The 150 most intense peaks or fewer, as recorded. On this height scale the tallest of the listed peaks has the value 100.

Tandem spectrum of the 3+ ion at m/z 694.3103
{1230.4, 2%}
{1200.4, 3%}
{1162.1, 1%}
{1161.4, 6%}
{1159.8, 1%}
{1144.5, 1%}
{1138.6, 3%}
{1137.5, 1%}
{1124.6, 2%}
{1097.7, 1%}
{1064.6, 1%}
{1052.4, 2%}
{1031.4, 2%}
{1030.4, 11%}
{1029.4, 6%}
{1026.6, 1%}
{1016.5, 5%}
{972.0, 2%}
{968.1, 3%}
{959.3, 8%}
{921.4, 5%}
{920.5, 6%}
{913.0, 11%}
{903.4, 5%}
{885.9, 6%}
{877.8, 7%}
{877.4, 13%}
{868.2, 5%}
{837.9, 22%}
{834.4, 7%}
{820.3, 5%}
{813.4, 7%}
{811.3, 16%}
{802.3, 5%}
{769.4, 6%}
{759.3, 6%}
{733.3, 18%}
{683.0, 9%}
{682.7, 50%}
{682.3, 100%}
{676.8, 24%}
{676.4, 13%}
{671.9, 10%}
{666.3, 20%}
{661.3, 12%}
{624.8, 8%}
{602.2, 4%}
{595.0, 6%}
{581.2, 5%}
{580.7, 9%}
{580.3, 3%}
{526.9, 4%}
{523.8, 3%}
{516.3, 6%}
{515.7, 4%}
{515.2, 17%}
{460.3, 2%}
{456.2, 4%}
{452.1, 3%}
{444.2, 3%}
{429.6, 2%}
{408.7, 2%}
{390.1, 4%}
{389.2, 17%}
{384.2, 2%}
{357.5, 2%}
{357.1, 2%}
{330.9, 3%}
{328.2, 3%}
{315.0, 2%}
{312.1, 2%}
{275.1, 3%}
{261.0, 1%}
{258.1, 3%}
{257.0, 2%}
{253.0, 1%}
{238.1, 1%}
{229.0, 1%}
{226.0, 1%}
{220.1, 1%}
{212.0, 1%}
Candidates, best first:
1) ANAAQSTADQAMSTAN(+0.98)SANQK [0.40]
2) ANAAQSTADQ(+0.98)AMSTANSANQK [0.25]
3) ANAAQ(+0.98)STADQAMSTANSANQK [0.05]
Neutral mass: 2079.909 Da
Fragment annotation, assuming the first: 275.1: y2, 389.2: y3, 460.3: y4, 733.3: y7, 834.4: y8, 1052.4: y10, 526.9: y10 2+, 877.4: y17 2+, 913.0: y18 2+, 328.2: b4, 456.2: b5, 1029.4: b11, 580.7: b12 2+, 811.3: b17 2+, 968.1: b20 2+, 903.4: y9-H2O, 837.9: b18-H2O 2+, 515.2: b11 2+ or a6, 390.1: y3 iso1

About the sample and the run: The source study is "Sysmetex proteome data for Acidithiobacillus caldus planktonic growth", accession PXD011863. Sample species: Acidithiobacillus caldus. Sample details: material: planktonic cells. Proteins were proteolysed with trypsin. Mass spectrometer used: LTQ Orbitrap Elite. The fragment scans are low resolution (about ±0.5 m/z).